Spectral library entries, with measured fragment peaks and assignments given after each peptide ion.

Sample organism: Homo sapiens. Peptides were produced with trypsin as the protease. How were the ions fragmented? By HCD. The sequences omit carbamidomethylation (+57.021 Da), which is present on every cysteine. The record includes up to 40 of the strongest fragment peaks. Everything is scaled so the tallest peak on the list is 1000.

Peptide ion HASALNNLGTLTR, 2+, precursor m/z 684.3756
  110.072/434 = immonium H
  120.081/64
  136.076/34
  136.087/32
  175.119/79 = y1
  181.109/289 = a2
  209.104/996 = b2
  239.094/34
  248.114/84
  251.102/30
  278.124/69 = b3-H2O
  279.098/90
  296.134/103 = b3
  349.161/74 = b4-H2O
  355.070/93
  359.029/145
  367.172/104 = b4
  417.244/35
  429.093/125
  452.261/29 = a5
  480.259/81 = b5
  547.318/109 = y5
  630.400/30
  666.859/38
  667.351/33
  675.369/463 = precursor-H2O++
  676.863/35
  716.427/69
  774.444/70 = y7
  817.475/32
  818.488/123
  819.478/34
  888.491/289 = y8
  919.523/94
  1001.576/198 = y9
  1020.576/36
  1072.613/232 = y10
  1141.620/108
  1159.647/1000 = y11
  1230.684/435 = y12
Estimated probability: 99%